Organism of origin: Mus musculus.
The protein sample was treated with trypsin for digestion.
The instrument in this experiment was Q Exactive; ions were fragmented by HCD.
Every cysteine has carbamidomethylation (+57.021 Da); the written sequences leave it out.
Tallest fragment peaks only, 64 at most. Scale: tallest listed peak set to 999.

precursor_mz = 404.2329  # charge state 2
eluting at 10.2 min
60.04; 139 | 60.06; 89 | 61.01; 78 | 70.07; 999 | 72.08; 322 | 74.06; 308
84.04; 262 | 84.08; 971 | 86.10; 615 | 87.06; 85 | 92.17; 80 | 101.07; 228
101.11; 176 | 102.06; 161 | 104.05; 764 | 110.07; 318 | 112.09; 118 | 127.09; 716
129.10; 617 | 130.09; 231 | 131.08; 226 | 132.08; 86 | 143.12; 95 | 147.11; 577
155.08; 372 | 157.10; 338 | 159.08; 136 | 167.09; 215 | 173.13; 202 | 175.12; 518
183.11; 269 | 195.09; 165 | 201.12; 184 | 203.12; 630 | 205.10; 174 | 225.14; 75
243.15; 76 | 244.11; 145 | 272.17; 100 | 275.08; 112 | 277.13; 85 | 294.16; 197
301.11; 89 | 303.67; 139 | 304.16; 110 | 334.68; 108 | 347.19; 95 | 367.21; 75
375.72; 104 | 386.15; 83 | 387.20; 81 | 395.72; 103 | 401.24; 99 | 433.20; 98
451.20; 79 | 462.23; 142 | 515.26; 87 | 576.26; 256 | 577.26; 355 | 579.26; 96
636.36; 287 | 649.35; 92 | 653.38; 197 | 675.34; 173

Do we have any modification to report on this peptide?
No, none to report.

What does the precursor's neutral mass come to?
Applying (m/z − 1.00728) × 2 yields 806.451 Da.

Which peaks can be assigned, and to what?
175.12 y(1) +R
272.17 y(2) +P
653.38 y(5) +PQR
375.72 y(6)^2+ +P
155.08 b(2) +GP
636.36 y(5)-NH3
367.21 y(6)-NH3^2+
127.09 a(2)
395.72 precursor-NH3^2+
70.07 imm. P
84.04 imm. Q-NH3
101.07 imm. Q
112.09 imm. R-NH3

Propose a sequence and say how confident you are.
GPPQRPR
How sure: 95%

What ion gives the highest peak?
The peak at m/z 70.07 is imm. P: the immonium ion of proline.

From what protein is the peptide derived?
Histone-lysine N-methyltransferase 2D (Kmt2d, Q6PDK2), residues 2892 to 2898 (shared; other genes: 1).

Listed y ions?
y1, y2, y5 and y6.

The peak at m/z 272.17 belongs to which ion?
The peak at m/z 272.17 is assigned to y(2), which represents the last 2 residues (PR), charge 1+.